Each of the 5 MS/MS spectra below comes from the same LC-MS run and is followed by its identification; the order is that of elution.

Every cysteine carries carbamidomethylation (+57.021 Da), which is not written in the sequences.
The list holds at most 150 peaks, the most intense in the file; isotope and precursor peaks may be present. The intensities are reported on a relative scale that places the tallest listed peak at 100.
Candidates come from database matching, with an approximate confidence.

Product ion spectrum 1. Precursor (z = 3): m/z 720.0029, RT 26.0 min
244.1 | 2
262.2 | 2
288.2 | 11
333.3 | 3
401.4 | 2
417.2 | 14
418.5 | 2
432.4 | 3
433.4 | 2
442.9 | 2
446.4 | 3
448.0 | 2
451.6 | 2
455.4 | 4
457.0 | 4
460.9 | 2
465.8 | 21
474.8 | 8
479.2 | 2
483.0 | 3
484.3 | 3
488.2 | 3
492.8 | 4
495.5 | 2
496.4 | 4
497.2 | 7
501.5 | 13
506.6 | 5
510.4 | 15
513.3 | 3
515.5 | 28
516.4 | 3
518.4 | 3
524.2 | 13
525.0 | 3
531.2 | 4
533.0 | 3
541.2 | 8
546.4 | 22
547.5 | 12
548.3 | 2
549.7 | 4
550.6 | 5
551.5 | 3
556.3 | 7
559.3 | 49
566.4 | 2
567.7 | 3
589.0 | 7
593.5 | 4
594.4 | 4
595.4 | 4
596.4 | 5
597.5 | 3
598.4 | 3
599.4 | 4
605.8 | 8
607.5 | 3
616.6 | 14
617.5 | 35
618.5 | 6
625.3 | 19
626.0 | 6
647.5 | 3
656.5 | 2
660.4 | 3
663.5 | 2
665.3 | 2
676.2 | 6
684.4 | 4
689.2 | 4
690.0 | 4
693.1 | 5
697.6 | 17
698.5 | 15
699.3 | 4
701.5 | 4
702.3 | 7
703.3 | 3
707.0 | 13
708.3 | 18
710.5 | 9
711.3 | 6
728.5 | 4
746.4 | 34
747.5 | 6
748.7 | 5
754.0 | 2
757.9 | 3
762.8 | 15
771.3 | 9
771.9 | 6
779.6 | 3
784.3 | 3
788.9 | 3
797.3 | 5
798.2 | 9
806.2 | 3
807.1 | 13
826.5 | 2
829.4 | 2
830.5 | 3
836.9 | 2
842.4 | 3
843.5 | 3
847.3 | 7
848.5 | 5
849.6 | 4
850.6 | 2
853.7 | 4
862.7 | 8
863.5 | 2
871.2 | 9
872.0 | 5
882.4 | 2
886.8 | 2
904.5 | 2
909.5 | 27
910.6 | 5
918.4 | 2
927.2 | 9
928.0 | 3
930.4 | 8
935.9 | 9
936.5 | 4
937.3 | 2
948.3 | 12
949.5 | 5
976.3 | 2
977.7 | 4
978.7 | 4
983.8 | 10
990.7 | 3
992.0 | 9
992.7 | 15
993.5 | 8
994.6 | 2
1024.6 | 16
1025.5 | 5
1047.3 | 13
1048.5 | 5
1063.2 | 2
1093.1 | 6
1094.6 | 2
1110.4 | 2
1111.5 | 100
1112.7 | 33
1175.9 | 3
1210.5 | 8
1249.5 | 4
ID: FGKVDEGNTVSDYEAEEIR (99%)
Mods: none; Bonds covered: 10 of 18; Precursor neutral mass: 2156.987 Da
Marked peaks: 288.2 (y2), 417.2 (y3), 465.8 (b9-H2O 2+), 474.8 (b9 2+), 515.5 (b10-H2O 2+), 524.2 (b10 2+), 546.4 (y4), 616.6 (b12-H2O 2+), 617.5 (y5), 618.5 (y5 iso1), 625.3 (b12 2+), 707.0 (b13 2+), 746.4 (y6), 747.5 (y6 iso1), 771.3 (b14 2+), 807.1 (b15 2+), 871.2 (b16 2+), 909.5 (y7), 910.6 (y7 iso1), 927.2 (b17-H2O 2+), 935.9 (b17 2+), 948.3 (b9), 949.5 (b9 iso1), 992.7 (b18 2+), 1024.6 (y8), 1025.5 (y8 iso1), 1111.5 (y9), 1112.7 (y9 iso1), 1210.5 (y10)

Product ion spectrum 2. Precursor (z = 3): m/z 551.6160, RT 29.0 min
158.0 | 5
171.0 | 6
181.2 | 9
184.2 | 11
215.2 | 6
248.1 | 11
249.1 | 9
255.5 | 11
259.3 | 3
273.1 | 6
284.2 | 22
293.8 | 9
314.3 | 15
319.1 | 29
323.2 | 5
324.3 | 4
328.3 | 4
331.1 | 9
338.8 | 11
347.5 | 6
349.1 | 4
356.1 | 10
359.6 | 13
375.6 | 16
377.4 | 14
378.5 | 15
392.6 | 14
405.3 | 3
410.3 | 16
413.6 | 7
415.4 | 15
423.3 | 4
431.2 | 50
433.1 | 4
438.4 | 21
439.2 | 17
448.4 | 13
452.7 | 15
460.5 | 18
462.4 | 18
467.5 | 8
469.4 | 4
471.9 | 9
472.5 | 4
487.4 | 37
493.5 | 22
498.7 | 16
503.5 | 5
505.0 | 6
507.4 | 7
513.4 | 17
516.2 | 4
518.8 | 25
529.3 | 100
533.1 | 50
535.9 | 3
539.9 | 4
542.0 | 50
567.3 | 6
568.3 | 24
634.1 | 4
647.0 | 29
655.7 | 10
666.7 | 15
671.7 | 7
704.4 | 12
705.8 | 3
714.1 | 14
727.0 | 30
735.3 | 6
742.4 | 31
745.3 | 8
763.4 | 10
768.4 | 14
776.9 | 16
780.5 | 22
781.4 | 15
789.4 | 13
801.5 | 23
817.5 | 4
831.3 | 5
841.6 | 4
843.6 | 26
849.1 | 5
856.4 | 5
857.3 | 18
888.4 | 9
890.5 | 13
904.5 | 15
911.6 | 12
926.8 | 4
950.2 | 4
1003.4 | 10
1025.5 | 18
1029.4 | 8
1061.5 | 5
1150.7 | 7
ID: KGDTILNMNYAAVDK (85%)
Mods: none; Bonds covered: 5 of 14; Precursor neutral mass: 1651.826 Da
Marked peaks: 181.2 (y3 2+), 273.1 (a3), 513.4 (y9 2+), 647.0 (b12 2+), 742.4 (b7), 780.5 (y7), 911.6 (y8), 1025.5 (y9), 1150.7 (b10)

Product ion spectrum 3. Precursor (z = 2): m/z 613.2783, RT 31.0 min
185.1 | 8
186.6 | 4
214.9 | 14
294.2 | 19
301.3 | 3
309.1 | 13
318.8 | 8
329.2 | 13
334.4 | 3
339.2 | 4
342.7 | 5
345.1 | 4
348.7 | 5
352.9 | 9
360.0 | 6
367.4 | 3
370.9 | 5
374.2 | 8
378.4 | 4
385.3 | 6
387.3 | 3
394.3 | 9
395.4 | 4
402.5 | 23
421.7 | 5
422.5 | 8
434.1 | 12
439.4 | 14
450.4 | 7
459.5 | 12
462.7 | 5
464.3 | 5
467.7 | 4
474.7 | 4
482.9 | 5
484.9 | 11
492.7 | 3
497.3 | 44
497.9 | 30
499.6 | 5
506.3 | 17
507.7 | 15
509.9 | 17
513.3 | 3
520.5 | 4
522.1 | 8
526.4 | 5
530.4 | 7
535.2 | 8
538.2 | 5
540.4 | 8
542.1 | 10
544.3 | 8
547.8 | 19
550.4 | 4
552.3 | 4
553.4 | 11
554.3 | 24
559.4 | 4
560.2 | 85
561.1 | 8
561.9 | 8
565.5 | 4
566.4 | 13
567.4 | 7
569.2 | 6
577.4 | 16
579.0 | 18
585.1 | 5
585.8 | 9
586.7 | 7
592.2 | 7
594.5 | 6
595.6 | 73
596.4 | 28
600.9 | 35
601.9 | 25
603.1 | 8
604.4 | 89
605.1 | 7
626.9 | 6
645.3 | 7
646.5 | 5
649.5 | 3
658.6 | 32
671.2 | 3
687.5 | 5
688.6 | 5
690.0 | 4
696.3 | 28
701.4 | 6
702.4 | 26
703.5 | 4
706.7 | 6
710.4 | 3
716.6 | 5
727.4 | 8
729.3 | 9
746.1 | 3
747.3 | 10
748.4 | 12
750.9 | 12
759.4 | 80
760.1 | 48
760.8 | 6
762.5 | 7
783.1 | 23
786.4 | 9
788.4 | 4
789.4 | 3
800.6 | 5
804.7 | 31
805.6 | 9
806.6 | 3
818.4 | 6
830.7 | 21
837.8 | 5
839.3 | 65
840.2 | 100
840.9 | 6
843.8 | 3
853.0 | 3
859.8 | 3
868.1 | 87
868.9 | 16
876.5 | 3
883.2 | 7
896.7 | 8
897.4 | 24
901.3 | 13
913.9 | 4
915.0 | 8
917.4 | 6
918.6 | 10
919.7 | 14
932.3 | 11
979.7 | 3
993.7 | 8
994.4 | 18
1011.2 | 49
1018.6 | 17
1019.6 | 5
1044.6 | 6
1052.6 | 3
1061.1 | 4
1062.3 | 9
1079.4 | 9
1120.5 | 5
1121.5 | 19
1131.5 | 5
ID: DVNNSDTWFK (99%)
Mods: none; Bonds covered: 7 of 9; Precursor neutral mass: 1224.542 Da
Marked peaks: 214.9 (b2), 294.2 (y2), 329.2 (b3), 506.3 (y8 2+), 604.4 (prec-H2O 2+), 696.3 (y5), 746.1 (b7), 783.1 (y6), 897.4 (y7), 932.3 (b8), 1011.2 (y8), 1062.3 (b9-NH3), 1079.4 (b9)

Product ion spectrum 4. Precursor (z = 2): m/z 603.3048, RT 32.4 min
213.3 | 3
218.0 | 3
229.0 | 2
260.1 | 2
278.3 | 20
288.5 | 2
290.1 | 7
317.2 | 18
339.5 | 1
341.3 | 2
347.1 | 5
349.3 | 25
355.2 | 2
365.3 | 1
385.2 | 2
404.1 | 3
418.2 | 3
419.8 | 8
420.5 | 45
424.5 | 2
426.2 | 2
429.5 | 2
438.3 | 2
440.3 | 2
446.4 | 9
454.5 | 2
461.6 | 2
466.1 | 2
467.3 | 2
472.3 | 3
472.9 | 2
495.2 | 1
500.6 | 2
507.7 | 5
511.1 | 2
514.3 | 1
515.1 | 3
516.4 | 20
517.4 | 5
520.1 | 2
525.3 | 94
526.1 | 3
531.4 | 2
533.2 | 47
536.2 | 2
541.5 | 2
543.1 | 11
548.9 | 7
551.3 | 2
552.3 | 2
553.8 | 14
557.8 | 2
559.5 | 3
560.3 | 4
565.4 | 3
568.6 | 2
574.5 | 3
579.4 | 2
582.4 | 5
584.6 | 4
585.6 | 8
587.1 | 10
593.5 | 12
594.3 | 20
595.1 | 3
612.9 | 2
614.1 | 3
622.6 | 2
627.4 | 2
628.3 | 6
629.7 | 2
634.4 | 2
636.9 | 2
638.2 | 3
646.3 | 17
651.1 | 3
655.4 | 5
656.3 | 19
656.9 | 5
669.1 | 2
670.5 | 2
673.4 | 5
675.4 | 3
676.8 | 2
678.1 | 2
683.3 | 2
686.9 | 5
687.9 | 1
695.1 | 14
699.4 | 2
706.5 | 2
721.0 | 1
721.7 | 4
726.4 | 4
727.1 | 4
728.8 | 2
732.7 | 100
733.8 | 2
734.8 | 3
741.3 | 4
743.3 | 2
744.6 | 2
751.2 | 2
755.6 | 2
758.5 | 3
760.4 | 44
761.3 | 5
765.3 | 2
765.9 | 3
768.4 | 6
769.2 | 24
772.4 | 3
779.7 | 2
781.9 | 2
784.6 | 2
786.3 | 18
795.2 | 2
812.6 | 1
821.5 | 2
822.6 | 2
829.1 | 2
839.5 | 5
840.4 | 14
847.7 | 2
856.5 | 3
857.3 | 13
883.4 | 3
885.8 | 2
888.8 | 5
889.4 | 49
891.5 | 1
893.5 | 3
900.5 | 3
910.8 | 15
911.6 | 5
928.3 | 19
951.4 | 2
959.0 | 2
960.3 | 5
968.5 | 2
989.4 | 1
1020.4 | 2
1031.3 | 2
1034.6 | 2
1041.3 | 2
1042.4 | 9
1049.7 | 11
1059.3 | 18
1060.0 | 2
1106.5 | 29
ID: VGCENLLAAMK (99%)
Mods: only the fixed ones; Bonds covered: 10 of 10; Precursor neutral mass: 1204.595 Da
Marked peaks: 260.1 (y2-H2O), 278.3 (y2), 317.2 (b3), 349.3 (y3), 418.2 (a4), 420.5 (y4), 525.3 (y9 2+), 533.2 (y5), 543.1 (b5-NH3), 553.8 (y10 2+), 560.3 (b5), 594.3 (prec-H2O 2+), 646.3 (y6), 656.3 (b6-NH3), 760.4 (y7), 761.3 (y7 iso1), 768.4 (b7-H2O), 769.2 (b7-NH3), 786.3 (b7), 840.4 (b8-NH3), 857.3 (b8), 889.4 (y8), 928.3 (b9), 1042.4 (b10-NH3), 1049.7 (y9), 1059.3 (b10), 1106.5 (y10)

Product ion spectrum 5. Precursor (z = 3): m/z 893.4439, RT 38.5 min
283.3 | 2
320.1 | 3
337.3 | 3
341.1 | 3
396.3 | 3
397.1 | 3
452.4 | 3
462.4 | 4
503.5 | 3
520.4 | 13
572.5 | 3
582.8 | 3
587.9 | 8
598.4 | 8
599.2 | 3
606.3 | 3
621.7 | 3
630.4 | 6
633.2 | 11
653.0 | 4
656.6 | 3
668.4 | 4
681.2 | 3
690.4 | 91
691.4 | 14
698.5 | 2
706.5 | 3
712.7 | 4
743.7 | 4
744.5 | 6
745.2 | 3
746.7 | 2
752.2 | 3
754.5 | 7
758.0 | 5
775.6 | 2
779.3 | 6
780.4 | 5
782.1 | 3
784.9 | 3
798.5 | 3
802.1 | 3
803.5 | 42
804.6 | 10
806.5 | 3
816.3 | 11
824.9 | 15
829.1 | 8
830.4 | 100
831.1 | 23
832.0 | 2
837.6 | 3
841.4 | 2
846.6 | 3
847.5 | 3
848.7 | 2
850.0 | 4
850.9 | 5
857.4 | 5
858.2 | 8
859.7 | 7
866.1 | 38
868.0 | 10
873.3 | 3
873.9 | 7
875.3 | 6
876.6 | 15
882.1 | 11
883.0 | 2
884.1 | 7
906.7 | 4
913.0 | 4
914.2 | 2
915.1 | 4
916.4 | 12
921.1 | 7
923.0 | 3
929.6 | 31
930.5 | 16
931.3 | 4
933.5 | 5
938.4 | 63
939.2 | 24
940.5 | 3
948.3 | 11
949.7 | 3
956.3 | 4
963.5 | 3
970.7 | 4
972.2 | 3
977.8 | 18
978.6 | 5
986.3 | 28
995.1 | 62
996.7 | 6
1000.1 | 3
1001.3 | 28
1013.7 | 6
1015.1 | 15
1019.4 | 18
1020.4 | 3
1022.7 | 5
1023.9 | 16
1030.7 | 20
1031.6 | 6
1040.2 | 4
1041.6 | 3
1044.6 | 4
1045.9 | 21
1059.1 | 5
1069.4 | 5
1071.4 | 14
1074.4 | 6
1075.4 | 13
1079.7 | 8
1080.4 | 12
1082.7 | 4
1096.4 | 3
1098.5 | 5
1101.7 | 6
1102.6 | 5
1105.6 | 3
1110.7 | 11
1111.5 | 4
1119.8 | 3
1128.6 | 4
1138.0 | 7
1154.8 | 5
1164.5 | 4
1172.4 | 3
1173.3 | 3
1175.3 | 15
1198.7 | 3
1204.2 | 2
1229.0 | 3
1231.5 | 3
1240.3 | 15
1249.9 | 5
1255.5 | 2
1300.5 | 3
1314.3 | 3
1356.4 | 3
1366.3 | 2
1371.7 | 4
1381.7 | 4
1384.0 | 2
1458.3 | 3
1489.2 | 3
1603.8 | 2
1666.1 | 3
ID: SLEECSELAPLHNPANLIGINACR (99%)
Mods: only the fixed ones; Bonds covered: 11 of 23; Precursor neutral mass: 2677.310 Da
Marked peaks: 520.4 (y4), 690.4 (y6), 691.4 (y6 iso1), 803.5 (y7), 804.6 (y7 iso1), 824.9 (b15 2+), 830.4 (y15 2+), 866.1 (y16 2+), 882.1 (b16 2+), 929.6 (b17-H2O 2+), 938.4 (b17 2+), 986.3 (b18-H2O 2+), 995.1 (b18 2+), 1019.4 (b9), 1020.4 (b9 iso1), 1023.9 (b19 2+), 1030.7 (y9), 1031.6 (y9 iso1), 1080.4 (b20 2+), 1110.7 (y20 2+), 1175.3 (y21 2+), 1198.7 (y11)

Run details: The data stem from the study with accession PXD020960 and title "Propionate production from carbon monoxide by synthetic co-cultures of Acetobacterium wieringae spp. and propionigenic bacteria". The study covers Acetobacterium wieringae and Anaerotignum neopropionicum DSM 3847. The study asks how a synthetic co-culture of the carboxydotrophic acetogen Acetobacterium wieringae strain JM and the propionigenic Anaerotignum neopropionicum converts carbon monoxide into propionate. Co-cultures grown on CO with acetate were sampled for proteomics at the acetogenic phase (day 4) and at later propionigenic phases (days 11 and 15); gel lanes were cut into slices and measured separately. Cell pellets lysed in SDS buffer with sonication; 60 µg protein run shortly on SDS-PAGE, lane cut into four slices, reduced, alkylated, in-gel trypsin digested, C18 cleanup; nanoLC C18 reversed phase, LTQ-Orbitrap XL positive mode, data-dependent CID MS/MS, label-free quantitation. The sample: strain: Acetobacterium wieringae strain JM + Anaerotignum neopropionicum DSM 3847; material: cell pellet; treatment: carbon monoxide with 20 mM acetate; medium: basal medium with 1 mM formate, 0.1 g/L yeast extract, 20 mM acetate, CO/N2/CO2 (50:30:20) headspace; time: day 15; extract: SDS lysate, in-gel trypsin digest; fraction: gel slice 1. Protease: trypsin. MS/MS fragmentation: CID. Fragment tolerance: 0.5 m/z.